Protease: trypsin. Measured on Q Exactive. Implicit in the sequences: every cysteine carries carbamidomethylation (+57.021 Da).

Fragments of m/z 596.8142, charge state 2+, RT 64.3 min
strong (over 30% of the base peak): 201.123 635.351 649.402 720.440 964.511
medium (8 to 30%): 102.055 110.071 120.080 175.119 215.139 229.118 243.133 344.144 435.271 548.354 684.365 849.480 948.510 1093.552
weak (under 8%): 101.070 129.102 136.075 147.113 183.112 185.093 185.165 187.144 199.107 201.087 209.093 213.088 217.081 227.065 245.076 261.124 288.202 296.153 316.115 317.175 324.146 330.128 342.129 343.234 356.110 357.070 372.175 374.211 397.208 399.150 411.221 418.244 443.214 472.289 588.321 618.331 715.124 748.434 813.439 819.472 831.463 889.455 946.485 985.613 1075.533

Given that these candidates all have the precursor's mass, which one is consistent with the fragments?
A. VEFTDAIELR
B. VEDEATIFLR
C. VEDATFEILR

The peptide is VEDEATIFLR (B).

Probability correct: 99%
Peak labels: 102.055 (imm E) | 120.080 (imm F) | 175.119 (y1) | 187.144 (TI-CO internal) | 201.087 (EA internal) | 201.123 (a2) | 215.139 (TI internal) | 217.081 (ED-CO internal) | 227.065 (ED-H2O internal) | 229.118 (b2) | 245.076 (ED internal) | 288.202 (y2) | 316.115 (DEA internal) | 344.144 (b3) | 418.244 (y3-NH3) | 435.271 (y3) | 548.354 (y4) | 649.402 (y5) | 720.440 (y6) | 831.463 (y7-H2O) | 849.480 (y7) | 964.511 (y8) | 1075.533 (y9-H2O) | 1093.552 (y9)
Probably co-isolated: LEEAIPYLSR [z=2] - 243.133 (b2) | 372.175 (b3) | 443.214 (b4) | 635.351 (y5) | 748.434 (y6) | 819.472 (y7) | 948.510 (y8)